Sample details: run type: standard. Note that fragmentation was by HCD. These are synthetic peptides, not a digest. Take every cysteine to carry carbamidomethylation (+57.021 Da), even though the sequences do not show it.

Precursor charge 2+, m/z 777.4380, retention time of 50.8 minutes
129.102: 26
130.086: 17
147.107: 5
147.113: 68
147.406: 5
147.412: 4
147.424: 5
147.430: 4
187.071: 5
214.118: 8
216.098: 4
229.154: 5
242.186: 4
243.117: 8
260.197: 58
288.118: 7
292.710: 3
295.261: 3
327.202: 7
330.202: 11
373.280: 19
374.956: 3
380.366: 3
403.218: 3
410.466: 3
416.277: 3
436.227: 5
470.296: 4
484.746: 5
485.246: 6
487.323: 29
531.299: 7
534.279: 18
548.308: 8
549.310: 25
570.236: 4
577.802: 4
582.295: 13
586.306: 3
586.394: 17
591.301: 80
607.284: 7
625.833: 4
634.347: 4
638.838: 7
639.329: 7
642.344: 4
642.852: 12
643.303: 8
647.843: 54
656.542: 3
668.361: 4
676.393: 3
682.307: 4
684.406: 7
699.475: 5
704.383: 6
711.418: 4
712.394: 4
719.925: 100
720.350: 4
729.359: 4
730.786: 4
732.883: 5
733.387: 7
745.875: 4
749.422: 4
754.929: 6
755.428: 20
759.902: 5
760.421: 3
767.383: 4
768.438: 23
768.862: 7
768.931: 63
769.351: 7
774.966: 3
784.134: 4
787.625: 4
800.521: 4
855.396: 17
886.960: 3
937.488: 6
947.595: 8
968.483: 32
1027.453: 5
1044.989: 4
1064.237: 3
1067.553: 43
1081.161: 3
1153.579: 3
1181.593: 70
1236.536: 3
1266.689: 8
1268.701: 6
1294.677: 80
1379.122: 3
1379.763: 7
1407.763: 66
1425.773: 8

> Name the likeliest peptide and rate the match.
DATYRFTIVNLLK, 99%

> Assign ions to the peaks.
y12²⁺ 719.925 | b10²⁺ 591.301 | b11 1294.677 | b10 1181.593 | y1 147.113 | b12 1407.763 | precursor-NH3²⁺ 768.931 | y2 260.197 | b11²⁺ 647.843 | b9 1067.553 | b8 968.483 | y4 487.323 | y1-H2O 129.102 | precursor-H2O²⁺ 768.438 | y3 373.280 | b9²⁺ 534.279 | y5 586.394 | y1-NH3 130.086 | b7 855.396 | b10-H2O²⁺ 582.295 | y8 947.595 | a11 1266.689 | int. VN 214.118 | b5 607.284 | int. IVN 327.202 | b11-H2O²⁺ 638.838 | b11-NH3²⁺ 639.329 | a12 1379.763 | y11²⁺ 684.406 | b3 288.118 | b8²⁺ 13C 485.246 | b12²⁺ 704.383 | y6 699.475 | b8²⁺ 484.746 | b2 187.071 | y4-NH3 470.296 | y2-H2O 242.186 | y7 800.521

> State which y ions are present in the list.
y1, y2, y3, y4, y5, y6, y7, y8, y11 and y12.